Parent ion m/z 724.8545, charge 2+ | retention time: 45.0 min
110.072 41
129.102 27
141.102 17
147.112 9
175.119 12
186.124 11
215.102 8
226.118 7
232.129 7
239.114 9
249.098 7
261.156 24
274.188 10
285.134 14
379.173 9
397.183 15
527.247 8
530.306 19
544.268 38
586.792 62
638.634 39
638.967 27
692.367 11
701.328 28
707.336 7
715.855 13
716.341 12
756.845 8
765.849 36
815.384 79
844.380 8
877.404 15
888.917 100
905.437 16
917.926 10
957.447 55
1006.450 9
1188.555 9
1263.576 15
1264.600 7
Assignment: K(cam)GTVEGFEPADNK
Assignment confidence: 55%
Lower-ranked matches: (cam)-KGTVEGFEPADNK, probability 15%; anything else, probability 30%
Observed mass: 1447.694 Da
Annotated peaks, assuming the first:
110.072 41 ?
129.102 27 y1-H2O
141.102 17 ?
147.112 9 y1
175.119 12 ?
186.124 11 ?
215.102 8 ?
226.118 7 b2-NH3
232.129 7 ?
239.114 9 ?
249.098 7 ?
261.156 24 y2
274.188 10 ?
285.134 14 ?
379.173 9 ?
397.183 15 ?
527.247 8 y5-NH3
530.306 19 ?
544.268 38 y5
586.792 62 ?
638.634 39 ?
638.967 27 ?
692.367 11 ?
701.328 28 ?
707.336 7 ?
715.855 13 precursor-H2O++
716.341 12 precursor-NH3++
756.845 8 ?
765.849 36 ?
815.384 79 ?
844.380 8 ?
877.404 15 y8
888.917 100 ?
905.437 16 b8
917.926 10 ?
957.447 55 ?
1006.450 9 y9
1188.555 9 b11
1263.576 15 y12
1264.600 7 ?

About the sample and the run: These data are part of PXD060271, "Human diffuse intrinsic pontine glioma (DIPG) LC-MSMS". Species of origin: Homo sapiens. Conditions of this sample: material: cells; extract: anti-Flag immunoprecipitation. Enzyme: trypsin. The measurements used Q Exactive HF as the mass spectrometer and HCD for fragmentation.